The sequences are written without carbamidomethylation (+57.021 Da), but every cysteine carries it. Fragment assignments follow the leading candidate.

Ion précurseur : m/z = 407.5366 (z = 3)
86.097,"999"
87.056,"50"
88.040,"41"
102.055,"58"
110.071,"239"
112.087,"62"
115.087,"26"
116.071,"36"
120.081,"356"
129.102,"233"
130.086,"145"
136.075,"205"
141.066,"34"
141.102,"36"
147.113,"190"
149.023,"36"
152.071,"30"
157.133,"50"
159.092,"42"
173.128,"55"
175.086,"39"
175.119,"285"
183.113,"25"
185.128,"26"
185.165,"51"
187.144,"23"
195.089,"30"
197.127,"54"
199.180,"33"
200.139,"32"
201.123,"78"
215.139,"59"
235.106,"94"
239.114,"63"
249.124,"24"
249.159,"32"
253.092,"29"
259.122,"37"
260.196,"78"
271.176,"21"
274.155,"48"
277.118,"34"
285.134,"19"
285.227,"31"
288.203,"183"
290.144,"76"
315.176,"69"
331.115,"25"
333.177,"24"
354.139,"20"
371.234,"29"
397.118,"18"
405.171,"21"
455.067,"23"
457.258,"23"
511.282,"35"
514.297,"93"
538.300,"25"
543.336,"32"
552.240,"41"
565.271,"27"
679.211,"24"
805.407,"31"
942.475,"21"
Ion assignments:
86.10	imm. L/I
88.04	imm. D
102.06	imm. E
110.07	imm. H
120.08	imm. F
129.10	y1-H2O
130.09	y1-NH3
147.11	y1
187.14	a2
197.13	b2-H2O
215.14	b2
239.11	internal TH
249.12	internal FE-CO
253.09	internal HD
260.20	y2
277.12	internal FE
354.14	internal THD
371.23	y3-H2O
805.41	y7-CH4SO
Plausible peptides:
1) LTHDM(+15.99)AFELK (prob. 0.90)
Modified residues: oxidation on M5
Calculated mass: 1219.5907 Da
Cleavages seen: 3 of 9
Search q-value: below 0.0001
Protein: Dehydrogenase/reductase SDR family member 1 (A0A5K4F1L1)
Protein positions: 193-202
Observed mass: 1219.588 Da

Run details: The sample was sourced from Schistosoma mansoni. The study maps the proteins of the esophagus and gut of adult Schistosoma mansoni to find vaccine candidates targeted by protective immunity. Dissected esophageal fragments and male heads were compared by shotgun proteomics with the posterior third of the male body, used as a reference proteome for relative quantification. For digestion, trypsin was used.